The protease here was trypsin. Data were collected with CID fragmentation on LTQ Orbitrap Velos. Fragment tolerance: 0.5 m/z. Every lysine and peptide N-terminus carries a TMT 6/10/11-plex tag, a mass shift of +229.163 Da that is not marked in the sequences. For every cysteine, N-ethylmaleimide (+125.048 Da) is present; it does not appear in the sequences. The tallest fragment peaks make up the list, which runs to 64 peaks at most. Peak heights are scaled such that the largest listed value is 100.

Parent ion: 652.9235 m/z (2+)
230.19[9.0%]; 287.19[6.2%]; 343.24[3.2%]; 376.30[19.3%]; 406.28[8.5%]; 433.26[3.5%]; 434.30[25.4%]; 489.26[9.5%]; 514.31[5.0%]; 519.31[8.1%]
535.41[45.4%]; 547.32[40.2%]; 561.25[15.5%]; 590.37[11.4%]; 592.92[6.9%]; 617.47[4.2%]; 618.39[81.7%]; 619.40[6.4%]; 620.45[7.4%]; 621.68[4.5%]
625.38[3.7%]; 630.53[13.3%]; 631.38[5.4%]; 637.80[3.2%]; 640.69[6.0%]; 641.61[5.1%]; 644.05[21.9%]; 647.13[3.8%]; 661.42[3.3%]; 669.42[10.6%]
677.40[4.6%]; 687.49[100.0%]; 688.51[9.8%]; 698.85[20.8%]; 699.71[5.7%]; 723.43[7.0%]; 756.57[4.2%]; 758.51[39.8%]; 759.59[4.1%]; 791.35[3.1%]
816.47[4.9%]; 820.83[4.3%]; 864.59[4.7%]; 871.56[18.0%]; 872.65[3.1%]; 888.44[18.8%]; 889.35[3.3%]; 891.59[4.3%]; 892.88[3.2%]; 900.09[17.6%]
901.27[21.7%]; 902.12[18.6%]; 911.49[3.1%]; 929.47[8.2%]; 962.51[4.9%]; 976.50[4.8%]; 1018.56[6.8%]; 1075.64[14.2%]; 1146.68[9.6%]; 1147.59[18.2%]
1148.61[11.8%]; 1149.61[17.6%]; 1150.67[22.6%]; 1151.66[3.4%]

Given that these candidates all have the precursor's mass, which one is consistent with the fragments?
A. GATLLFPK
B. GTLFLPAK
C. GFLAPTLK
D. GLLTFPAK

Chosen: C (GFLAPTLK). b and y ions matched to peaks: 5 for A, 4 for B, 13 for C and 4 for D.

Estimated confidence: firm
Interpreted peaks:
| m/z | ion |
|---|---|
| 376.30 | y_1 |
| 489.26 | y_2 |
| 590.37 | y_3 |
| 687.49 | y_4 |
| 758.51 | y_5 |
| 871.56 | y_6 |
| 1018.56 | y_7 |
| 287.19 | b_1 |
| 434.30 | b_2 |
| 547.32 | b_3 |
| 618.39 | b_4 |
| 816.47 | b_6 |
| 929.47 | b_7 |
| 669.42 | y_4-18 |
| 911.49 | b_7-18 |
| 406.28 | a_2 |
| 519.31 | a_3 |
| 644.05 | parent-18^2+ |
| 619.40 | b_4 13C |
| 688.51 | y_4 13C |
| 759.59 | y_5 13C |
| 872.65 | y_6 13C |